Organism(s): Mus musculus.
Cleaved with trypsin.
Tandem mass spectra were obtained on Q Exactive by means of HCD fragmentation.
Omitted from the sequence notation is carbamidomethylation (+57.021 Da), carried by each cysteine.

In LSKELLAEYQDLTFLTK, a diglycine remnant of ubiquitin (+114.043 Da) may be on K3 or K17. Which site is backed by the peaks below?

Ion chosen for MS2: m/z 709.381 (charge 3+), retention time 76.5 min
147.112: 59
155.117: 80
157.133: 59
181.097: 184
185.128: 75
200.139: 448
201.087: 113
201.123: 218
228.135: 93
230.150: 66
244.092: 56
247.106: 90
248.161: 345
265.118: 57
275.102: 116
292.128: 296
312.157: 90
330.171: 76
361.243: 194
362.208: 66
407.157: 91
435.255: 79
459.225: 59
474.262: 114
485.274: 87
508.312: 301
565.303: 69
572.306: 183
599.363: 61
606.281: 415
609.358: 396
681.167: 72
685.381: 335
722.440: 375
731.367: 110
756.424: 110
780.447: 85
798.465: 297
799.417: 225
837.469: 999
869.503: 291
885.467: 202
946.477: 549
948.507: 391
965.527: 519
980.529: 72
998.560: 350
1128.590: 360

The site that agrees with y(5) at 609.358, y(7) at 837.469 and y(8) at 965.527 is K3 and not K17. The modification is assigned to K3: LSK[+114.0429]ELLAEYQDLTFLTK.

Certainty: near certain
Peaks accounted for:
- 147.112: y(1)
- 157.133: int LA-CO
- 185.128: int LA
- 201.087: int AE
- 201.123: b(2)
- 230.150: y(2)-H2O
- 244.092: int QD
- 248.161: y(2)
- 292.128: int YQ
- 361.243: y(3)
- 362.208: int LTF
- 407.157: int YQD
- 435.255: b(7)^2
- 474.262: y(8)-H2O^2
- 485.274: int K[+114.0429]EL
- 508.312: y(4)
- 572.306: b(4)
- 609.358: y(5)
- 685.381: b(5)
- 722.440: y(6)
- 780.447: b(6)-H2O
- 798.465: b(6)
- 837.469: y(7)
- 869.503: b(7)
- 948.507: y(8)-NH3
- 965.527: y(8)
- 980.529: b(8)-H2O
- 998.560: b(8)
- 1128.590: y(9)